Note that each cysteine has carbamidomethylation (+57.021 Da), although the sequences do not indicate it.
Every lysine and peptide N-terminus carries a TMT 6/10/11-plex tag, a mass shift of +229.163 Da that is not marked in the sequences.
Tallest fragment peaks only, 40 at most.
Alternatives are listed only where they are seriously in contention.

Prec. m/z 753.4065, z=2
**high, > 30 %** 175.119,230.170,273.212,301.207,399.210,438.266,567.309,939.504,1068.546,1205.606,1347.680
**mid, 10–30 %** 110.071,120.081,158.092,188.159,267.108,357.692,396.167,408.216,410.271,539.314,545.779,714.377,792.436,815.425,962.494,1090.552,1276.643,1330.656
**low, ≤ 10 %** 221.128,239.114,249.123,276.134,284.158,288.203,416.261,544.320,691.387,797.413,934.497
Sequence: AHEFTFQQLR (prob. 0.99)
Monoisotopic mass: 1504.7990 Da
Matched intensity: 86%
Cleavages seen: 9 of 9
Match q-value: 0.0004
Explained peaks:
y1: 175.12
y2: 288.20
y3: 416.26
y4: 544.32
y5: 691.39
y6: 792.44
y7: 939.50
y8: 1068.55
y9: 1205.61
b1: 301.21
b2: 438.27
b3: 567.31
b4: 714.38
b5: 815.43
b5(2+): 408.22
b6: 962.49
b7: 1090.55
b7(2+): 545.78
y1-17: 158.09
b5-18: 797.41
b5-18(2+): 399.21
a1: 273.21
a2: 410.27
a3: 539.31
a6: 934.50
internal FT-28: 221.13
internal HE-28: 239.11
internal FT: 249.12
internal HE: 267.11
internal FQ: 276.13
imm H: 110.07
imm F: 120.08
cleaved tag: 230.17

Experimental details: Protease used: trypsin. What were the spectra measured on? Orbitrap Fusion Lumos.